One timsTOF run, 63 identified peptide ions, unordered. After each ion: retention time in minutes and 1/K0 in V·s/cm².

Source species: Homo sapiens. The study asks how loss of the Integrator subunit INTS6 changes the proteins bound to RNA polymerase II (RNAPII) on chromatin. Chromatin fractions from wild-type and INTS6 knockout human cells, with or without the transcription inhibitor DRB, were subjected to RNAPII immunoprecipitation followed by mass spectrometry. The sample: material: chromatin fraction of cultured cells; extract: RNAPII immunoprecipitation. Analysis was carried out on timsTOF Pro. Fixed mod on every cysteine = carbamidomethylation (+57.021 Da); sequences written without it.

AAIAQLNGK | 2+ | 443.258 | 12.9 min | 0.764
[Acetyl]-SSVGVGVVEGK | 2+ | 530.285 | 23.1 min | 0.845
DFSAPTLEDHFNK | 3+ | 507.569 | 24.0 min | 0.803
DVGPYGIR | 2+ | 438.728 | 18.4 min | 0.774
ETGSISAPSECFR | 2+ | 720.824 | 18.4 min | 0.920
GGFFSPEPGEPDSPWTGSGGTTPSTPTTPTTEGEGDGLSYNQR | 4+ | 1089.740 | 33.4 min | 0.942
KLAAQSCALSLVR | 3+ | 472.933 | 20.8 min | 0.768
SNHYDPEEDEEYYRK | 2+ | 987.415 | 12.9 min | 1.082
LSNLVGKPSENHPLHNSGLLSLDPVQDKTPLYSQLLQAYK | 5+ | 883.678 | 34.4 min | 1.088
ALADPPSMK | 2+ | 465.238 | 14.6 min | 0.793
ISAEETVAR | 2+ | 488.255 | 11.1 min | 0.797
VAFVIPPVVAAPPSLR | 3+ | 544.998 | 41.2 min | 0.934
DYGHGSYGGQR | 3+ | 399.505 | 7.4 min | 0.676
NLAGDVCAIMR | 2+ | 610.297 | 29.9 min | 0.882
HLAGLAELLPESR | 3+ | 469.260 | 30.3 min | 0.788
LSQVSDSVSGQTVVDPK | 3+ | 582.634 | 18.0 min | 0.869
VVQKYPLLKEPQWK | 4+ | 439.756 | 21.5 min | 0.772
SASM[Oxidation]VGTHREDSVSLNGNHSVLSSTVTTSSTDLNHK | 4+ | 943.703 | 17.7 min | 1.144
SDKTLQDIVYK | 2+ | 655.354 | 19.0 min | 0.931
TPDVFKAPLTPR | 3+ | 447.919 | 22.9 min | 0.811
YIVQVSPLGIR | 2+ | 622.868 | 30.8 min | 0.911
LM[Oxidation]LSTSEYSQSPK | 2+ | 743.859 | 17.9 min | 1.030
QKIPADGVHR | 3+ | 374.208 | 7.0 min | 0.715
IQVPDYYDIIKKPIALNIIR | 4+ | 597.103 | 38.8 min | 0.901
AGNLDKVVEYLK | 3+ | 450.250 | 26.9 min | 0.760
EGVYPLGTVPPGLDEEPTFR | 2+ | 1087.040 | 35.6 min | 1.180
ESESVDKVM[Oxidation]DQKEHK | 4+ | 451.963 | 5.6 min | 0.702
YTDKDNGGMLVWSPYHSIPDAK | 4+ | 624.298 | 27.5 min | 0.889
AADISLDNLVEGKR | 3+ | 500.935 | 26.2 min | 0.772
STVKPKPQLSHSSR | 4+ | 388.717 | 4.9 min | 0.734
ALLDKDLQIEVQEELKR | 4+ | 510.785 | 30.4 min | 0.793
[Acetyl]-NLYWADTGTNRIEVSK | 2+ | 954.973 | 25.3 min | 1.119
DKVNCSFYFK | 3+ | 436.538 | 20.1 min | 0.755
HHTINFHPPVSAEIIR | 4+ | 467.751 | 21.7 min | 0.814
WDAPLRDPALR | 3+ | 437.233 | 22.7 min | 0.763
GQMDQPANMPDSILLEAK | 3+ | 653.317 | 32.0 min | 0.900
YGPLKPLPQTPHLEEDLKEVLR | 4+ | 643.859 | 31.2 min | 0.920
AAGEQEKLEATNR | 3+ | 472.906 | 8.1 min | 0.769
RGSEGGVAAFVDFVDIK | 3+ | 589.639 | 36.2 min | 0.894
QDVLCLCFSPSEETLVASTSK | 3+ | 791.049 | 30.1 min | 0.984
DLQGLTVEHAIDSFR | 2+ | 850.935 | 33.8 min | 1.120
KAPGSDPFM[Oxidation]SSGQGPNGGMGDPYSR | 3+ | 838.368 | 19.1 min | 0.906
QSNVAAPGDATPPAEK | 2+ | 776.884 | 11.8 min | 0.978
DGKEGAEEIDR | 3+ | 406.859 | 7.7 min | 0.715
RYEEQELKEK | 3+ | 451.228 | 7.2 min | 0.739
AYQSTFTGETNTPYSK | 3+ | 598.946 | 18.1 min | 0.819
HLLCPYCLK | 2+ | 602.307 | 19.7 min | 0.882
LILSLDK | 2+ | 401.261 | 19.6 min | 0.767
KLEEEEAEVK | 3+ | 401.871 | 9.0 min | 0.695
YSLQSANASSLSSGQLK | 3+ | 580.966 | 21.5 min | 0.879
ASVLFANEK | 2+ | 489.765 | 18.7 min | 0.815
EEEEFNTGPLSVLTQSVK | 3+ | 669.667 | 38.7 min | 0.900
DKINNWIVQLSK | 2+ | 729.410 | 31.1 min | 0.995
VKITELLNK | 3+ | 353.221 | 21.5 min | 0.684
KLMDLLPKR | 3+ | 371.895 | 21.0 min | 0.724
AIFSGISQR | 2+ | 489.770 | 21.0 min | 0.817
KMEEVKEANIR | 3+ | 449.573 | 9.1 min | 0.765
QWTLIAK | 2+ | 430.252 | 24.4 min | 0.827
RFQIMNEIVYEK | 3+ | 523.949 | 27.4 min | 0.794
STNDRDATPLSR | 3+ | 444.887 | 8.7 min | 0.740
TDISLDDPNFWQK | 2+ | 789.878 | 32.1 min | 1.012
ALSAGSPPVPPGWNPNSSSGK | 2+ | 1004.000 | 25.0 min | 1.128
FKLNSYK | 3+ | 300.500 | 13.2 min | 0.673